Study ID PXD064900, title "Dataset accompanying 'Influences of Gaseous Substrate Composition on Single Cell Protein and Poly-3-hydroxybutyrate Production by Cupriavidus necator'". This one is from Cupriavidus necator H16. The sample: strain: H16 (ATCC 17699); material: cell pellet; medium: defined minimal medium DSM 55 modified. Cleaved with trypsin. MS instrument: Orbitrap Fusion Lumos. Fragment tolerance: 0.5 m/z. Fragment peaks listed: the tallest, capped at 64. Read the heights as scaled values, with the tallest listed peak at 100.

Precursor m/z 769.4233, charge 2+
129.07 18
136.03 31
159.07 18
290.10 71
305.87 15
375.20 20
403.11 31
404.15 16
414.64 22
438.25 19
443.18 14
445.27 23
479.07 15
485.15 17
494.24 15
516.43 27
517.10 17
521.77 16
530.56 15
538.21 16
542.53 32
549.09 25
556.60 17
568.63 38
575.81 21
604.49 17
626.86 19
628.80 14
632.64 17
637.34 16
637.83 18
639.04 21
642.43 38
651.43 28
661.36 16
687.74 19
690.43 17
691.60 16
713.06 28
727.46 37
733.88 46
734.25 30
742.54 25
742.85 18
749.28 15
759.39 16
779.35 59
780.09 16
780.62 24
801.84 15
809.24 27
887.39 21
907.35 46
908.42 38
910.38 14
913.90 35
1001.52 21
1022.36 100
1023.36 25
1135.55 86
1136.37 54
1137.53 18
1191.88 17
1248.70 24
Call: AAFLIDKQIEYAR
Reliability: 0.99
Modifications: none
Elemental formula: C71H112N18O20
Precursor mass error: +1.3 ppm
Explained intensity: 44%
Bonds covered: 8 of 12
Neutral mass: 1536.832 Da
Stretches of unproven order: A2-F3, E10-R13
Interpreted peaks: y8 = 1022.36, y9 = 1135.55, b3 = 290.10, y6 = 779.35, y9 isotope = 1136.37, y7 = 907.35, y12 2+ = 733.88, y9 2+ = 568.63, imm Y = 136.03, b4 = 403.11, y5 = 651.43, b5 = 516.43, y8 isotope = 1023.36, y10 = 1248.70, b8 = 887.39, a4 = 375.20, b7 = 759.39, y4 = 538.21